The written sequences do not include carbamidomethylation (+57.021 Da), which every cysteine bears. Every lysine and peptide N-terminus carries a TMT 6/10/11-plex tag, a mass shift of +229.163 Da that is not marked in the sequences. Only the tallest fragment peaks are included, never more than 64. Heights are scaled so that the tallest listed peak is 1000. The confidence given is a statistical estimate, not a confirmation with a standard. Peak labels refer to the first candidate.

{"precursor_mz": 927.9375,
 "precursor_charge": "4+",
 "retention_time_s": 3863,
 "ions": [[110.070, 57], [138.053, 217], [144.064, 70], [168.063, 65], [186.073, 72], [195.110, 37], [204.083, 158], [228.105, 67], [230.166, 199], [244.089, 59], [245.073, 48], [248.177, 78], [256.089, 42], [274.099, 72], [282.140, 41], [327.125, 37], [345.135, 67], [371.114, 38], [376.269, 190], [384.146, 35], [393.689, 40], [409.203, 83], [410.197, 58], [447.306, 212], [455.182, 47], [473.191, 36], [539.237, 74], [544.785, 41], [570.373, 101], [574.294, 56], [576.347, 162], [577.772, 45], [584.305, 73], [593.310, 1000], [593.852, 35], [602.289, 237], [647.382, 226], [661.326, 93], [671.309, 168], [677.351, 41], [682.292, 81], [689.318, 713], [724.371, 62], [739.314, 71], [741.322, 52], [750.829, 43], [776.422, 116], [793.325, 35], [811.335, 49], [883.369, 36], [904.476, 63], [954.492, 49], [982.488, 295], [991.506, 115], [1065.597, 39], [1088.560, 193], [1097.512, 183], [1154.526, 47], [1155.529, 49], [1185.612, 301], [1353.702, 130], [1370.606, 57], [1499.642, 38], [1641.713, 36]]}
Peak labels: y1 +K at 376.269, y2 +A at 447.306, y3 +E at 576.347, y4 +A at 647.382, y5 +E at 776.422, y6 +Q at 904.476, y7 +S at 991.506, y8 +P at 1088.560, y8^2+ at 544.785, y9 +P at 1185.612, y9^2+ at 593.310, y11 +PA at 1353.702, y11^2+ at 677.351, b4 at 602.289, b5 +S at 689.318, b8 +PPV at 982.488, b9 +N[Deamidated] at 1097.512, b10 +G at 1154.526, b12 +TD at 1370.606, b13 +E at 1499.642, b15 +AA at 1641.713, y9-H2O^2+ at 584.305, b5-H2O at 671.309, a4 at 574.294, a5 at 661.326, a8 at 954.492, internal PP at 195.110, internal GDA at 244.089, internal DE at 245.073, internal GES-H2O at 256.089, internal GES at 274.099, internal SPP at 282.140, internal SQE-H2O at 327.125, internal SQE at 345.135, internal PPVN[Deamidated] at 409.203, internal PPSQ at 410.197, internal PPSQE at 539.237, cleaved tag at 230.166, b10 iso1 at 1155.529
Leading candidate: GEGESPPVN[Deamidated]GTDEAAGATGDAIEPAPPSQEAEAK
How sure: 90%
Runners-up: none close
Modified residues: deamidation on N9
Mass error: -13.0 ppm
Cleavages seen: 18 of 33
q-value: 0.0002
Species: Mus musculus
Residues whose order the peaks leave open: G1-E4, P6-V8, T11-D12, G16-E23, P24-A25

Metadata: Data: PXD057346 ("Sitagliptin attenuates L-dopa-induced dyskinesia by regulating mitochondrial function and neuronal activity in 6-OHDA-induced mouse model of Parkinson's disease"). Species sampled: Mus musculus. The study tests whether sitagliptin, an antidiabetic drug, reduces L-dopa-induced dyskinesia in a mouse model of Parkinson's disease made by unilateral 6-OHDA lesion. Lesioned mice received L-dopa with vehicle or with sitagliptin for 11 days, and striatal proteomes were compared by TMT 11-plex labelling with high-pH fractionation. Experimental condition: run type: fraction series; material: striatum; mixed conditions: vehicle + L-dopa and sitagliptin + L-dopa; fraction: fraction 07. Protein cleavage by trypsin. Acquisition details: instrument Orbitrap Exploris 240, fragmentation HCD.